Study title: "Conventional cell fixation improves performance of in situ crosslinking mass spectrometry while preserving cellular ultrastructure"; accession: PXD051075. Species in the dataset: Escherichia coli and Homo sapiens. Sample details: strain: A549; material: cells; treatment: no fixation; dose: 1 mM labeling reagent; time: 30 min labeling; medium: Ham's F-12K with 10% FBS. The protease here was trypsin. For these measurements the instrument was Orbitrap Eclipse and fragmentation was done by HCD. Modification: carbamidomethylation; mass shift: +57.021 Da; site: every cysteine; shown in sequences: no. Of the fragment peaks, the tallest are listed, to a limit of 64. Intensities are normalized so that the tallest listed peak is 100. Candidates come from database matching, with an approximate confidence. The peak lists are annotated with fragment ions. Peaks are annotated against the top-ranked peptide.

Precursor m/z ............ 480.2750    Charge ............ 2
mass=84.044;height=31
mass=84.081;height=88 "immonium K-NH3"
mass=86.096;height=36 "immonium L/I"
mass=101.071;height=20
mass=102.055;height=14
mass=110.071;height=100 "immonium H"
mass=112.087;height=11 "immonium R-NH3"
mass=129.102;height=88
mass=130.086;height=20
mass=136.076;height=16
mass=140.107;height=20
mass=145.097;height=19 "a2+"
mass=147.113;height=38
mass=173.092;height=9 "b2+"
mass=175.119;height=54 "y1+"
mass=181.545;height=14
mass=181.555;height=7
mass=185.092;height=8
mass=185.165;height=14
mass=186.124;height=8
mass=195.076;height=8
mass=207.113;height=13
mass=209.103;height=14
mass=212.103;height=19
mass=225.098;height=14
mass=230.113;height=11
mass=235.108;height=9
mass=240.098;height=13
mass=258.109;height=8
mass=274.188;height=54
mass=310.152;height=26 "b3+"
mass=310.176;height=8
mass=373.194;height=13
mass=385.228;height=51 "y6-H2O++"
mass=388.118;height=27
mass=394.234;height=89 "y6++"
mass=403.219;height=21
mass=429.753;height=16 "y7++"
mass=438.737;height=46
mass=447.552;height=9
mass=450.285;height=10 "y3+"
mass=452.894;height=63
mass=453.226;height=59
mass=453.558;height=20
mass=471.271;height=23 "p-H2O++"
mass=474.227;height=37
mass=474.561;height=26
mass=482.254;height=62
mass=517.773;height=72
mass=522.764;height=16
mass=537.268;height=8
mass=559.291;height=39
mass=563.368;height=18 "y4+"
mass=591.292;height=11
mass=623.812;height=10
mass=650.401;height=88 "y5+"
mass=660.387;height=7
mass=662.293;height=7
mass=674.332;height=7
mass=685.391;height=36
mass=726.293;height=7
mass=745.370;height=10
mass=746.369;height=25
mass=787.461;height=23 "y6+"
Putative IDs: {"TAHSLFKR": "99%"}
Modified residues: none; Calculated mass: 958.5348 Da; Precursor error: +0.6 ppm; Matched intensity: 37%; Protein's organism: Homo sapiens; Precursor neutral mass: 958.535 Da; Order not shown by the fragments: F6-K7